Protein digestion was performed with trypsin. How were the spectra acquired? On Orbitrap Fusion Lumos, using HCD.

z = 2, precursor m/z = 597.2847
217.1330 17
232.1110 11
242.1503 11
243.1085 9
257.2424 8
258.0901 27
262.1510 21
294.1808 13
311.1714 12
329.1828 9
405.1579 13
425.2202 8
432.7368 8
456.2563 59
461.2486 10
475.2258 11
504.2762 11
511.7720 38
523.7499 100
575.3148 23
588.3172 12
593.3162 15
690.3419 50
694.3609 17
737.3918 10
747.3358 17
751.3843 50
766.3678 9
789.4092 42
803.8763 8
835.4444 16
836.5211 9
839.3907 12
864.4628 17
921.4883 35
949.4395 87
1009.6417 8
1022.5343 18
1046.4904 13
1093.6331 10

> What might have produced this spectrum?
{"FPC(+57.02)VDALESR": 0.99}

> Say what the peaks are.
217.1330: a2 | 258.0901: PC(+57.02) internal | 262.1510: y2 | 405.1579: b3 | 475.2258: y8++ | 504.2762: y4 | 523.7499: y9++ | 575.3148: y5 | 690.3419: y6 | 789.4092: y7 | 949.4395: y8 | 1046.4904: y9